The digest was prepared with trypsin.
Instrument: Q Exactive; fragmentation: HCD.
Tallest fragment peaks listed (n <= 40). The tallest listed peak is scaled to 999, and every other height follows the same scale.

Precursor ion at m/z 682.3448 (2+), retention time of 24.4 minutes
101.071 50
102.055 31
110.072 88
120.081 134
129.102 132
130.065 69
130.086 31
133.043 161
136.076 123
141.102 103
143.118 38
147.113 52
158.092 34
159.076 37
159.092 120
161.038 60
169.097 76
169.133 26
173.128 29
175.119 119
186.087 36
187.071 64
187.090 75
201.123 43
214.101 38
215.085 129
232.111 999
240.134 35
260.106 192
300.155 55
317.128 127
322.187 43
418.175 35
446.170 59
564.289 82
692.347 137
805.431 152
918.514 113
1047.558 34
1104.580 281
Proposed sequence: C(+57.02)VGELLQNQFR
Confidence in the match: 0.99
Calculated mass: 1362.6714 Da | Precursor error: +2.7 ppm | Bond coverage: 8 of 10 | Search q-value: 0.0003 | Residues whose order the peaks leave open: C1-V2, N8-Q9
Labelled peaks:
101.071 50 imm(Q)
102.055 31 imm(E)
110.072 88 ?
120.081 134 imm(F)
129.102 132 ?
130.065 69 ?
130.086 31 ?
133.043 161 a1
136.076 123 ?
141.102 103 ?
143.118 38 ?
147.113 52 ?
158.092 34 y1-NH3
159.076 37 int GE-CO
159.092 120 ?
161.038 60 ?
169.097 76 ?
169.133 26 ?
173.128 29 ?
175.119 119 y1
186.087 36 ?
187.071 64 int GE
187.090 75 ?
201.123 43 ?
214.101 38 ?
215.085 129 ?
232.111 999 a2
240.134 35 ?
260.106 192 b2
300.155 55 int GEL
317.128 127 b3
322.187 43 y2
418.175 35 a4
446.170 59 b4
564.289 82 y4
692.347 137 y5
805.431 152 y6
918.514 113 y7
1047.558 34 y8
1104.580 281 y9